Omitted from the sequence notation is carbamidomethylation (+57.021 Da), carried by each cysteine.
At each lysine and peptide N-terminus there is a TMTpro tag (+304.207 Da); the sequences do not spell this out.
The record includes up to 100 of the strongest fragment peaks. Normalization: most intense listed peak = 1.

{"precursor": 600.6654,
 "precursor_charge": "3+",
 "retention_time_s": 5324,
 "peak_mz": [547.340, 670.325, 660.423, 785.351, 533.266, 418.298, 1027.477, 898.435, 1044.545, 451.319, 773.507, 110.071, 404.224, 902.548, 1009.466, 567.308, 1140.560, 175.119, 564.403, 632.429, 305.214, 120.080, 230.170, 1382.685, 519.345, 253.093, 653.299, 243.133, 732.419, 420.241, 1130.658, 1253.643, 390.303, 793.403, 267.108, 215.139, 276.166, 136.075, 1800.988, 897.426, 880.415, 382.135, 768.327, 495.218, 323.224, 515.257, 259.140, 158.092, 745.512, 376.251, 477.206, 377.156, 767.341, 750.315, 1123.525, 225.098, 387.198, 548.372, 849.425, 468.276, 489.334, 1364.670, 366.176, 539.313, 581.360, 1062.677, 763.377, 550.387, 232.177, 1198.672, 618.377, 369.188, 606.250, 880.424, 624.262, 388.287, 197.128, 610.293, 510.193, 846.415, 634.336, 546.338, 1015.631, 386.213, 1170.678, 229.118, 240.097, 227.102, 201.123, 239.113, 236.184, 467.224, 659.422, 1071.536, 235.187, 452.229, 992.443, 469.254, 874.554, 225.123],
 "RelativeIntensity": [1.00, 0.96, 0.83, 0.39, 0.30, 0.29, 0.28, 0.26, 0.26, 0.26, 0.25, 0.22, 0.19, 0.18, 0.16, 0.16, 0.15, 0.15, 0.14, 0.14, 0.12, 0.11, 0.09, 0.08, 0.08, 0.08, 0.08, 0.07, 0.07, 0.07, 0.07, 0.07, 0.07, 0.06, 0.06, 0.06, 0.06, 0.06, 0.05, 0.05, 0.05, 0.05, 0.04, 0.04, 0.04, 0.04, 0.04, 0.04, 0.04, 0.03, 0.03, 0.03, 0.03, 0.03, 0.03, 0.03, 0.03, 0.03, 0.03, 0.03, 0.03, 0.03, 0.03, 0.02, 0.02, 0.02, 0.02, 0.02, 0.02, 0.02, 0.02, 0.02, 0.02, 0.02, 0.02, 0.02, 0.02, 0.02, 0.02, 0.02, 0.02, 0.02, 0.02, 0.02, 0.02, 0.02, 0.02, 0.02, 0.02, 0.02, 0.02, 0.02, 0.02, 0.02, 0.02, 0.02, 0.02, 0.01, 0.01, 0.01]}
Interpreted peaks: 110.071 -> imm H; 158.092 -> y1-NH3; 175.119 -> y1; 201.123 -> int LD-CO; 215.139 -> int EL-CO; 225.098 -> int DH-CO; 225.123 -> int EL-H2O; 229.118 -> int LD; 239.113 -> int HE-CO; 243.133 -> int EL; 253.093 -> int DH; 259.140 -> y2-NH3; 267.108 -> int HE; 276.166 -> y2; 305.214 -> tag ion; 366.176 -> int LDH; 382.135 -> int DHE; 386.213 -> y3-H2O; 387.198 -> y3-NH3; 390.303 -> a1; 404.224 -> y3; 418.298 -> b1; 495.218 -> int ELDH; 510.193 -> int DHEQ; 515.257 -> y4-H2O; 519.345 -> a2; 533.266 -> y4; 547.340 -> b2; 632.429 -> a3; 653.299 -> y5-NH3; 660.423 -> b3; 670.325 -> y5; 745.512 -> a4; 767.341 -> y6-H2O; 768.327 -> y6-NH3; 773.507 -> b4; 785.351 -> y6; 874.554 -> a5; 880.424 -> y7-H2O; 898.435 -> y7; 902.548 -> b5; 1009.466 -> y8-H2O; 1015.631 -> b6; 1027.477 -> y8; 1123.525 -> y9-NH3; 1130.658 -> b7; 1140.560 -> y9; 1253.643 -> y10; 1364.670 -> y11-H2O; 1382.685 -> y11
Best hit: LELLELDHEQTR (0.99)
Modifications: only the fixed ones
Formula: C72[13C]7H131N19[15N]2O26
Calculated mass: 1798.9750 Da
Error: -0.3 ppm
Share of listed intensity explained: 76%
Species: Mus musculus

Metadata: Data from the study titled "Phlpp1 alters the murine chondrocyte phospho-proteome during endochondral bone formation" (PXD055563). The sample material stems from Mus musculus. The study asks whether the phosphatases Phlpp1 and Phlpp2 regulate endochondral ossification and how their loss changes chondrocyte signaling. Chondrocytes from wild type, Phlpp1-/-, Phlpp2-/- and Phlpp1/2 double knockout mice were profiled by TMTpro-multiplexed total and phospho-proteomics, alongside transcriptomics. Cleavage enzyme: trypsin. The peptides were measured on Orbitrap Fusion Lumos.